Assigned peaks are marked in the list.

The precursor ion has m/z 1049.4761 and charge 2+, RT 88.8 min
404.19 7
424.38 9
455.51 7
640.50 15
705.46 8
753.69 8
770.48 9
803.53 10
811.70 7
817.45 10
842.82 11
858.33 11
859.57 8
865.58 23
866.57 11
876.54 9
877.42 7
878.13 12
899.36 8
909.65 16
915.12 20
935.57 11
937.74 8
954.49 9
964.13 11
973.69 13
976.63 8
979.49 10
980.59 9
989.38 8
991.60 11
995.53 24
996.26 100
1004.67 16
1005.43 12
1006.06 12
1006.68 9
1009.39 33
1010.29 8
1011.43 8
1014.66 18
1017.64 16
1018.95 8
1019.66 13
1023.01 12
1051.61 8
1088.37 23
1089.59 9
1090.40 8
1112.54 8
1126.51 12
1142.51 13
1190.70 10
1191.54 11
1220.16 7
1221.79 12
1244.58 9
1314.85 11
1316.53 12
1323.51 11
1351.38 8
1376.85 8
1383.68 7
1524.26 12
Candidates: unknown

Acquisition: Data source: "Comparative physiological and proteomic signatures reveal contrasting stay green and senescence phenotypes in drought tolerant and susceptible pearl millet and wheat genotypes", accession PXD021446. The study's record names Triticum aestivum and [Pennisetum] glaucum subsp. monodii. Sample details: extract: total protein, SDS-PAGE pre-fractionated, in-gel tryptic digest. The peptides come from proteins digested with trypsin. Instrument: LTQ Orbitrap Elite; fragmentation: CID. Fragment tolerance: 0.5 m/z.